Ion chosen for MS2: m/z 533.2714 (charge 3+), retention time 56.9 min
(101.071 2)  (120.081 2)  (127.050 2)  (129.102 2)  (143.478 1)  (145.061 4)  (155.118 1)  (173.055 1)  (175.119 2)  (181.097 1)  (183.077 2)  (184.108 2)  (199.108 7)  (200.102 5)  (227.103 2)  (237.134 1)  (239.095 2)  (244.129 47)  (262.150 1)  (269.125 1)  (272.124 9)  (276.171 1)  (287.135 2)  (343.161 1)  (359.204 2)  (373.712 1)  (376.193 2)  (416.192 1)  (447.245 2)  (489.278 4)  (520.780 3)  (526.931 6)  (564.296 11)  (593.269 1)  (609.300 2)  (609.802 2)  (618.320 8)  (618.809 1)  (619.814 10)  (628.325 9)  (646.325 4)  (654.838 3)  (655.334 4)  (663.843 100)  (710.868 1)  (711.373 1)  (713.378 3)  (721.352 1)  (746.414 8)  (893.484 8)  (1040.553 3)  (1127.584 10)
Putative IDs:
1. (+57.02)-DVAQSFFKELNSR (prob. 55%)
2. D(+57.02)VAQSFFKELNSR (prob. 35%)
Source protein: Condensin complex subunit 1 (dpy-28, Q9U2M1)
Location: 1255-1267
Neutral mass: 1596.792 Da
Fragment matches under the best match: 101.071 = imm(Q), 120.081 = imm(F), 145.061 = a1, 173.055 = b1, 175.119 = y1, 200.102 = internal AQ, 244.129 = a2, 262.150 = y2, 269.125 = internal AQS-H2O, 272.124 = b2, 276.171 = internal FK, 287.135 = internal AQS, 343.161 = b3, 373.712 = y6²⁺, 376.193 = y3, 447.245 = y7²⁺, 489.278 = y4, 520.780 = y8²⁺, 564.296 = y9²⁺, 618.320 = y5, 619.814 = y10-NH3²⁺, 628.325 = y10²⁺, 654.838 = y11-H2O²⁺, 655.334 = y11-NH3²⁺, 663.843 = y11²⁺, 713.378 = y12²⁺, 746.414 = y6, 893.484 = y7, 1040.553 = y8, 1127.584 = y9

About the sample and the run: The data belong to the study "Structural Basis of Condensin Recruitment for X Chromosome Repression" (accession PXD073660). Origin (species): Caenorhabditis elegans. Experimental condition: treatment: BS3 cross-linking; dose: 0.5 mM BS3; extract: in-gel trypsin digest of cross-linked bands. The proteins had been digested by trypsin. The instrument was Orbitrap Ascend.